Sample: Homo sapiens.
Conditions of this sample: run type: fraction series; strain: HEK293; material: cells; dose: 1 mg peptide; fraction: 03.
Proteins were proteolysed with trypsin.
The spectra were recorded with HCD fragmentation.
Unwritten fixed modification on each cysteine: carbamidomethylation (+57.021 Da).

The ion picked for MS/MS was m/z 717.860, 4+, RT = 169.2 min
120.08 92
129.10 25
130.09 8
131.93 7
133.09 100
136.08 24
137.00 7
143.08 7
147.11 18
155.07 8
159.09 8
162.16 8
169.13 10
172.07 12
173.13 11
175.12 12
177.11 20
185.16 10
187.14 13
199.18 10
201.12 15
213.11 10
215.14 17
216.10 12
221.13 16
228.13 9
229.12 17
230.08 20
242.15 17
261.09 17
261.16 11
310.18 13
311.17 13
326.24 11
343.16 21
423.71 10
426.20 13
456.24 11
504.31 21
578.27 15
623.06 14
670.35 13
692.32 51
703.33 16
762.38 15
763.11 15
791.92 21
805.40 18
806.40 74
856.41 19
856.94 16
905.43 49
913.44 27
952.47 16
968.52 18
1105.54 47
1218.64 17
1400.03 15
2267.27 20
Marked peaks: y1 +K = 147.11, y2 +Y = 310.18, y4 +HM = 578.27, y5 +N = 692.32, y6 +L = 805.40, y9 +TQA = 1105.54, y10 +L = 1218.64, y13++ +GTF = 762.38, y15++ +TS = 856.41, y16++ +N = 913.44, b2 +LD = 229.12, b3 +N = 343.16, b4 +L = 456.24, y1-H2O = 129.10, y1-NH3 = 130.09, a2 = 201.12, imm. F = 120.08, imm. Y = 136.08
Best match: LDNLTLMEINTSGTFLTQALNHMYK (almost certain, 99%)
Modifications: none; Chemical formula: C126H202N32O40S2; Source protein: DNA replication complex GINS protein PSF2 (GINS2, Q9Y248); Position in protein: 145-169; Precursor neutral mass: 2867.411 Da